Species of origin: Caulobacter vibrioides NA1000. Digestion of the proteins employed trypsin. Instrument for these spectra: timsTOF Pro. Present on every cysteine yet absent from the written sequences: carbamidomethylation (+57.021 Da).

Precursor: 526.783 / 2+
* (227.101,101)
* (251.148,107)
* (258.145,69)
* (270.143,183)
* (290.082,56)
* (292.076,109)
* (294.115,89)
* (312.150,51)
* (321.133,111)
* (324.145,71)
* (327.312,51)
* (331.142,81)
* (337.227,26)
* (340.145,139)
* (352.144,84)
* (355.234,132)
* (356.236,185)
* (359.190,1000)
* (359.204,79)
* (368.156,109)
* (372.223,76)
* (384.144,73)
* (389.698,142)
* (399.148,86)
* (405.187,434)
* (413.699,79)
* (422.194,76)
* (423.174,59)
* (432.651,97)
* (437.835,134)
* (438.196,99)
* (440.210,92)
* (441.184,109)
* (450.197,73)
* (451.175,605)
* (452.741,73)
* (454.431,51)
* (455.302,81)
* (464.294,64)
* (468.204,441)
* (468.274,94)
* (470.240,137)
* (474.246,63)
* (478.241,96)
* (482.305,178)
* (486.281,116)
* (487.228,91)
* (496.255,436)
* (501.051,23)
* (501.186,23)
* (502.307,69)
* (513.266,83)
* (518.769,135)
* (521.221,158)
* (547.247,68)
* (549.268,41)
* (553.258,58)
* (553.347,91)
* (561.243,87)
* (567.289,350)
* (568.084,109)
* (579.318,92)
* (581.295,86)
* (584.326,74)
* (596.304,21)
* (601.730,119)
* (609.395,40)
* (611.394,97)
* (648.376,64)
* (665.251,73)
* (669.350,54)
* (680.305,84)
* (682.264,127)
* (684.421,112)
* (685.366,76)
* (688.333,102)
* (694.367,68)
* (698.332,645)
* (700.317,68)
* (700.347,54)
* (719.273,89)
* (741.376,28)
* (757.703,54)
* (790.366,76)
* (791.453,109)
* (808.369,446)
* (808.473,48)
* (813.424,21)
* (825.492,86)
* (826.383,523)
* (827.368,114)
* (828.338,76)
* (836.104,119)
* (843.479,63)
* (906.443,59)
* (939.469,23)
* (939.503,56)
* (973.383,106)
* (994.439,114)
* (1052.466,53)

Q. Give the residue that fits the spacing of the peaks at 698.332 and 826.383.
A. They sit 128.051 apart, and that matches glutamine (Q) (residue mass 128.059).

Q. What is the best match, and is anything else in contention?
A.
#1 LIQMAHPDK [confident, 99%]

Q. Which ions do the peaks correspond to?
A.
331.142  int(QMA)
337.227  b3-H2O
340.145  int(MAH)
355.234  b3
359.190  y3
405.187  y7-NH3++
413.699  y7++
468.204  int(QMAH)
470.240  y8++
478.241  y4-H2O
486.281  b4
496.255  y4
549.268  y5-H2O
567.289  y5
694.367  b6
698.332  y6
808.369  y7-H2O
826.383  y7
906.443  b8
939.469  y8